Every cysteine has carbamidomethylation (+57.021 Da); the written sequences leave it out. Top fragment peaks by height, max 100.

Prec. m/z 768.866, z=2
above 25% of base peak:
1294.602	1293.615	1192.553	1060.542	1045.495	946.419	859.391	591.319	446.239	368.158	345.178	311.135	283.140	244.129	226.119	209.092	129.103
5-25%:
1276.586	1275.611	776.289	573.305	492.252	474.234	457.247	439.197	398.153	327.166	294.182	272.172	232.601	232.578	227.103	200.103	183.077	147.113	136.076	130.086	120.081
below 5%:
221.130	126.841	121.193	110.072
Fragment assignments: 147.113 -> y1 +K | 294.182 -> y2 +F | 457.247 -> y3 +Y | 859.391 -> y7 | 946.419 -> y8 +S | 1045.495 -> y9 +V | 1192.553 -> y10 +F | 1293.615 -> y11 +T | 244.129 -> b2 +N[+0.9840]K | 345.178 -> b3 +T | 492.252 -> b4 +F | 591.319 -> b5 +V | 129.103 -> y1-H2O | 130.086 -> y1-NH3 | 1275.611 -> y11-H2O | 1276.586 -> y11-NH3 | 226.119 -> b2-H2O | 227.103 -> b2-NH3 | 327.166 -> b3-H2O | 474.234 -> b4-H2O | 573.305 -> b5-H2O | 120.081 -> F immonium | 136.076 -> Y immonium
Match: N[+0.9840]KTFVSGSEEYFK (confident)
Modified residues: deamidation on N1
Calculated monoisotopic mass: 1535.7144 Da
Share of listed intensity explained: 70%
Bonds covered: 8 of 12
Protein's organism: Homo sapiens

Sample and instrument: The sample comes from Homo sapiens. The experiment used HCD for fragmentation.